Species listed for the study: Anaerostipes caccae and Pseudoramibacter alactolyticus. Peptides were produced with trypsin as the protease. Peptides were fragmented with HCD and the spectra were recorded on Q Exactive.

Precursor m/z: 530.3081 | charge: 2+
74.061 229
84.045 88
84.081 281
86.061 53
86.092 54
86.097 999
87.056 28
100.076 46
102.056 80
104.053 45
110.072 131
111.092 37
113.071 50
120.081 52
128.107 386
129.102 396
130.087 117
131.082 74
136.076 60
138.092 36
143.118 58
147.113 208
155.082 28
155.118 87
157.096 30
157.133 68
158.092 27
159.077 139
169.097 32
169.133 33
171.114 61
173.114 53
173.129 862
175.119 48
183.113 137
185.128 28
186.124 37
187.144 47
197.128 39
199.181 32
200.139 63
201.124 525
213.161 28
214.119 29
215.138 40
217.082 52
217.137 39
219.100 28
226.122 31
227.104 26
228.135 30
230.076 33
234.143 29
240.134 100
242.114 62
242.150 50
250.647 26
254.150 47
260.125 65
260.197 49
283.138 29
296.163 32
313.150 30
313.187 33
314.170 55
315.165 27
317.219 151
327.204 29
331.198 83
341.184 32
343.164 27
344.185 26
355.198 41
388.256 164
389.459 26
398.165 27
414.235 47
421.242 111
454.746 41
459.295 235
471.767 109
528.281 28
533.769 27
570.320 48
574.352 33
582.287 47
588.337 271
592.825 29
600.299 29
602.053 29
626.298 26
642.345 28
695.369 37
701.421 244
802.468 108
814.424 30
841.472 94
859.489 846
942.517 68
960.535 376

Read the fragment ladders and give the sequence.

The precursor m/z of 530.3081 at charge 2+ translates to a neutral mass of 1058.602 Da.

We read the y series from the C-terminus, starting from water plus a proton (19.018):
y1 147.113: +128.095 = K
y2 260.197: +113.084 = L/I
y3 317.219: +57.022 = G
y4 388.256: +71.037 = A
y5 459.295: +71.039 = A
y6 588.337: +129.042 = E
y7 701.421: +113.084 = L/I
y8 802.468: +101.047 = T
y9 859.489: +57.021 = G
y10 960.535: +101.046 = T
Spacing between the final y ion and MH+: 99.07 = V

The peptide assignment is VTGTLEAAGLK, for which the calculated mass is 1058.597 Da. The masses do not tell L from I, so that choice is not read from the ladders.

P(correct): 99%
Fragment assignments:
- imm(T), 74.061
- imm(E-H2O), 84.045
- imm(K-NH3), 84.081
- imm(L/I), 86.097
- imm(E), 102.056
- y1-H2O, 129.102
- y1-NH3, 130.087
- int(TG-CO), 131.082
- int(GL-CO), 143.118
- y1, 147.113
- int(TG), 159.077
- int(GL), 171.114
- a2, 173.129
- b2-H2O, 183.113
- int(TL-CO), 187.144
- int(TL-H2O), 197.128
- b2, 201.124
- int(TL), 215.138
- b3-H2O, 240.134
- int(TGT-H2O), 242.114
- int(AGL), 242.150
- int(TGT), 260.125
- y2, 260.197
- int(LEA-H2O), 296.163
- int(AAGL), 313.187
- int(LEA), 314.170
- y3, 317.219
- b4-H2O, 341.184
- int(TLE), 344.185
- y4, 388.256
- y9-H2O 2+, 421.242
- y5, 459.295
- y10-H2O 2+, 471.767
- y6-H2O, 570.320
- y6, 588.337
- y7, 701.421
- y8, 802.468
- y9-H2O, 841.472
- y9, 859.489
- y10, 960.535